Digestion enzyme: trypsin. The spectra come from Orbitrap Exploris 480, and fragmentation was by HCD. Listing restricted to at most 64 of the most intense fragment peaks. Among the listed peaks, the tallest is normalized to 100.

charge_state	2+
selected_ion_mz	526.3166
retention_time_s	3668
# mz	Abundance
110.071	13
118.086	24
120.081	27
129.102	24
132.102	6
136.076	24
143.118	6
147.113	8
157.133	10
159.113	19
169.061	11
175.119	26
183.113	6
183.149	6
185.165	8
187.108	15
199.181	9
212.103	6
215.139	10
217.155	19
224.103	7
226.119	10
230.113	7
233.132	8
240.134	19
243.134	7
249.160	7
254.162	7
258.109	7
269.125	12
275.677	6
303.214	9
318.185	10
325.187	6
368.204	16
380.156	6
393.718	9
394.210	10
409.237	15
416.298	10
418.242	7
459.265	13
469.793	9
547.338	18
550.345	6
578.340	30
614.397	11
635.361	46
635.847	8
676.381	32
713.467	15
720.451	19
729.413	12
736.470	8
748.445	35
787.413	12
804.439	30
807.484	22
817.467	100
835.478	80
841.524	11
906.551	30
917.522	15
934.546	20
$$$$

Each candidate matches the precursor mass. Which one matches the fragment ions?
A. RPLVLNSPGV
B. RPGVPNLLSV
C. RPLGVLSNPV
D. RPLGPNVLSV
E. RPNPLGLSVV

E, that is, RPNPLGLSVV. b and y ions that find a matching peak: 3 for A, 3 for B, 4 for C, 5 for D and 11 for E.

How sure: confident
Peak annotations:
mz,ion
118.086,y(1)
159.113,internal SV-CO
187.108,internal SV
212.103,internal PN
217.155,y(2)
254.162,b(2)
318.185,b(6)++
325.187,internal NPL
368.204,b(3)
409.237,b(8)-H2O++
418.242,b(8)++
459.265,b(9)-NH3++
550.345,a(5)
578.340,b(5)
635.361,b(6)
720.451,a(7)
748.445,b(7)
807.484,a(8)
817.467,b(8)-H2O
835.478,b(8)
906.551,a(9)
917.522,b(9)-NH3
934.546,b(9)